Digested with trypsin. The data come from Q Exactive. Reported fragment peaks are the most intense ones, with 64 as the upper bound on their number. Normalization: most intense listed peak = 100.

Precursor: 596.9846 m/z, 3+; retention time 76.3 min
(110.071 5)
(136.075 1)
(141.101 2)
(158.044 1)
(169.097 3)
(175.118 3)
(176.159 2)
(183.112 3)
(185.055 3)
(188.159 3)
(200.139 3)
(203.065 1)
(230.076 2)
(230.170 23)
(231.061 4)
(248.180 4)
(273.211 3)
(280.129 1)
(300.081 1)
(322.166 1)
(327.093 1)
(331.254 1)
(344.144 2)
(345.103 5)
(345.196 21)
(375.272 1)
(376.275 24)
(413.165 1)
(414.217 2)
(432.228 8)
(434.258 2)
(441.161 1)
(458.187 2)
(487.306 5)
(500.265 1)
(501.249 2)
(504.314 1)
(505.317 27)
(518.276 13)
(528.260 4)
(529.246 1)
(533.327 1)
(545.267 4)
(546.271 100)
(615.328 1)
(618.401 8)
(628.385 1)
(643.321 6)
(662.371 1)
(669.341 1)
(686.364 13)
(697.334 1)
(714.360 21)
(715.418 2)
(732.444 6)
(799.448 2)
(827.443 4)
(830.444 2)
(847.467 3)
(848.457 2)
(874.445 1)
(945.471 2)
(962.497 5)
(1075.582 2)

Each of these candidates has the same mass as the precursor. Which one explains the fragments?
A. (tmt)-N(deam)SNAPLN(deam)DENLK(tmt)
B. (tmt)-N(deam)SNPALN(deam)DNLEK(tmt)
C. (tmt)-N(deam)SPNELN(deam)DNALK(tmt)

Final answer: B, (tmt)-N(deam)SNPALN(deam)DNLEK(tmt). In terms of matched b and y ions, the counts are 10 for A, 13 for B and 4 for C.

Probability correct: 90%
Could also be: (tmt)-N(deam)SNPALNDN(deam)LEK(tmt), probability 10%
Matched peaks (best match): 141.101 [int. PA-CO], 169.097 [int. PA], 203.065 [int. N(deam)D-CO], 230.076 [int. DN], 230.170 [intact tag], 231.061 [int. N(deam)D], 344.144 [int. LN(deam)D], 345.103 [int. N(deam)DN], 345.196 [b1], 376.275 [y1], 414.217 [b2-H2O], 432.228 [b2], 458.187 [int. LN(deam)DN], 487.306 [y2-H2O], 505.317 [y2], 518.276 [a3], 528.260 [b3-H2O], 529.246 [b3-NH3], 546.271 [b3], 615.328 [a4], 618.401 [y3], 643.321 [b4], 686.364 [a5], 697.334 [b5-NH3], 714.360 [b5], 715.418 [y4-NH3], 732.444 [y4], 799.448 [a6], 827.443 [b6], 830.444 [y5-NH3], 847.467 [y5], 945.471 [y6-NH3], 962.497 [y6], 1075.582 [y7]